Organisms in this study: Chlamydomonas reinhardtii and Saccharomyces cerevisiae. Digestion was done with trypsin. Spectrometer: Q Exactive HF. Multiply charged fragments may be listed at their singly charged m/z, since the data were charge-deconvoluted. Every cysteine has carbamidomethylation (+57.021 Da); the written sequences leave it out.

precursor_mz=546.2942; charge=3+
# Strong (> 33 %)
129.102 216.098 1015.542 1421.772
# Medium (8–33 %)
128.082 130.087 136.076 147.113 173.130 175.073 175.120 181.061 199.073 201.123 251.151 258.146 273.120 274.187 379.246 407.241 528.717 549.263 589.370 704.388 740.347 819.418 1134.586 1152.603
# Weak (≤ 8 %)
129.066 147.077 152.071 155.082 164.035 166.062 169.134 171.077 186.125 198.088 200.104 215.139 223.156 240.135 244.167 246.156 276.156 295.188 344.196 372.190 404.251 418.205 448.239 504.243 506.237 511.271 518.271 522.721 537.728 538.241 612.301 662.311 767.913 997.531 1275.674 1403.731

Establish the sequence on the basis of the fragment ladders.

Converting the precursor at m/z 546.2942 (3+) to neutral mass gives 1635.861 Da.

y series, read from the C-terminus, beginning at water plus a proton (19.018):
y1 147.113: +128.095 = K
y2 276.156: +129.043 = E
y3 404.251: +128.095 = K
y5 589.370: +185.119 = a gap consistent with G + K
y6 704.388: +115.018 = D
y7 819.418: +115.030 = D
y9 1015.542: +196.124 = a gap consistent with P + V
y10 1152.603: +137.061 = H
y ion 1421.772: +269.169 = a gap consistent with L/I + R
MH+ minus the last y ion: 215.10 = a gap consistent with N + T, or Q + S

Take a proton (1.007) as the start and read the b series from the N-terminus:
b2 216.098: +215.091 = a gap consistent with N + T, or Q + S
b3 273.120: +57.022 = G
b4 372.190: +99.070 = V

Between the cleavages of b 372.190 and y 1152.603, by the precursor mass: 113.08 = L/I

Reading, N- to C-terminus: [215.091]GVLH[196.124]DD[185.119]KEK (unresolved stretches are given as masses). L stands for leucine or isoleucine, which have the same mass.

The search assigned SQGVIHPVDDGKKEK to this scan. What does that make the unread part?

The gap of 215.091 is SQ, calculated 215.091.
The gap of 196.124 is PV, calculated 196.121.
The gap of 185.119 is GK, calculated 185.116.
Calculated mass 1635.858 Da; observed 1635.861 Da.

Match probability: 99%
Marked peaks: y9 1015.54; y13 1421.77; y1-H2O 129.10; b2 216.10; y10 1152.60; internal-GVIH 407.24; y1 147.11; b2-NH3 199.07; internal-IH 251.15; b3 273.12; y6 704.39; y1-NH3 130.09; y10-H2O 1134.59; y5 589.37; y7 819.42; y2-H2O 258.15; y3 404.25; internal-PVDDGK 612.30; y2 276.16; internal-IH-CO 223.16; internal-GK 186.13; y5 2+ 295.19; a4 344.20; y9-H2O 997.53; b2-H2O 198.09; b4 372.19